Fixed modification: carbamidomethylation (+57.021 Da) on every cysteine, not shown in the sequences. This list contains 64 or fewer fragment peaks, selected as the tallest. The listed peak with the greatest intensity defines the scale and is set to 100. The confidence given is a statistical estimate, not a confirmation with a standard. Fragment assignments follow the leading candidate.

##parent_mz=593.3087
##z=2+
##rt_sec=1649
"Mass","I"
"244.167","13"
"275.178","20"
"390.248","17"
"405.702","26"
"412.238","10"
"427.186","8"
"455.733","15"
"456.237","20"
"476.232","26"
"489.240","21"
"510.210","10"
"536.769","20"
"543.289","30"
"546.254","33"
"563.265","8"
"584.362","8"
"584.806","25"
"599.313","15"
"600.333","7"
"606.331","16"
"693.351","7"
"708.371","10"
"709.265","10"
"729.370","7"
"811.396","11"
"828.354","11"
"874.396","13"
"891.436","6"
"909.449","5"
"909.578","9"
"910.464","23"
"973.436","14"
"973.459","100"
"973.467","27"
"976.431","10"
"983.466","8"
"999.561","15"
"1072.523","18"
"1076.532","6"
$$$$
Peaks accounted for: 275.178: y3; 412.238: y4; 456.237: b7 2+; 510.210: internal-EWHG; 536.769: y9 2+; 584.806: precursor-NH3 2+; 874.396: y7; 973.459: y8; 1072.523: y9
Interpretation: LVVM(ox)EWHGAK [highly likely, 90%]
Mods: oxidation on M4
Intensity explained: 36%
Bond coverage: 5 of 9
Protein's organism: Brucella abortus
Neutral mass: 1184.603 Da
Residues the ladder does not order: M4-W6, G8-K10

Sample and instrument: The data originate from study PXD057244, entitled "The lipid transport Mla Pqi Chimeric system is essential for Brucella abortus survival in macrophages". The analysed material came from Brucella abortus. The sample: material: cell lysate; extract: Strep-tag affinity pull-down of MpcA (MagStrep XT beads). Enzyme used for proteolysis: trypsin. MS instrument: timsTOF Pro.